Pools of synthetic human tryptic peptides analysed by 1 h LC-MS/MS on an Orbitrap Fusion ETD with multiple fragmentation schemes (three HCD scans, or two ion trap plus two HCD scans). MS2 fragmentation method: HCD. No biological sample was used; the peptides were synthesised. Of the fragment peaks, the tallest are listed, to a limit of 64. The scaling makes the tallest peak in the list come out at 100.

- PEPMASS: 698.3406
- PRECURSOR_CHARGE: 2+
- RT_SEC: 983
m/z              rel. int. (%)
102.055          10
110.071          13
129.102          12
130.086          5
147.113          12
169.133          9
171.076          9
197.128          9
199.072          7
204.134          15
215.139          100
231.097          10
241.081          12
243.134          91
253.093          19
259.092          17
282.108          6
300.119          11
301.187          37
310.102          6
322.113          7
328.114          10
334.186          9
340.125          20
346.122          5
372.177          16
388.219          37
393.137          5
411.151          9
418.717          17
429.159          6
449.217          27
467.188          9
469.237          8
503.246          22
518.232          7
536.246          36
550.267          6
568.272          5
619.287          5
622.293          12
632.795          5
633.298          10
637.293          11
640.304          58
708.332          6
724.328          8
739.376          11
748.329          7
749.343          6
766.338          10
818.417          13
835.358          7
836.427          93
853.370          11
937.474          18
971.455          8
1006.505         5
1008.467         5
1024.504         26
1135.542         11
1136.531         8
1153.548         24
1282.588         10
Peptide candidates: {"IEESTPVHDSPGK": "99%"}
Formula: C59H94N16O23; Error: -0.8 ppm; Intensity explained: 86%; Precursor neutral mass: 1394.667 Da
Peak identities:
m/z 147.11: y1
m/z 204.13: y2
m/z 301.19: y3
m/z 388.22: y4
m/z 503.25: y5
m/z 640.30: y6
m/z 739.38: y7
m/z 836.43: y8
m/z 418.72: y8(2+)
m/z 937.47: y9
m/z 469.24: y9(2+)
m/z 1024.50: y10
m/z 1153.55: y11
m/z 1282.59: y12
m/z 243.13: b2
m/z 372.18: b3
m/z 1008.47: b9
m/z 129.10: y1-18
m/z 130.09: y1-17
m/z 622.29: y6-18
m/z 818.42: y8-18
m/z 1135.54: y11-18
m/z 1136.53: y11-17
m/z 568.27: y11-18(2+)
m/z 632.80: y12-18(2+)
m/z 215.14: a2
m/z 169.13: internal PV-28
m/z 197.13: internal PV
m/z 231.10: internal EE-28
m/z 241.08: internal EE-18
m/z 253.09: internal HD
m/z 259.09: internal EE
m/z 282.11: internal DSP-18
m/z 300.12: internal DSP
m/z 322.11: internal HDS-18
m/z 328.11: internal EES-18
m/z 334.19: internal PVH
m/z 340.13: internal HDS
m/z 346.12: internal EES
m/z 449.22: internal PVHD
m/z 536.25: internal PVHDS
m/z 633.30: internal PVHDSP
m/z 102.06: imm E
m/z 110.07: imm H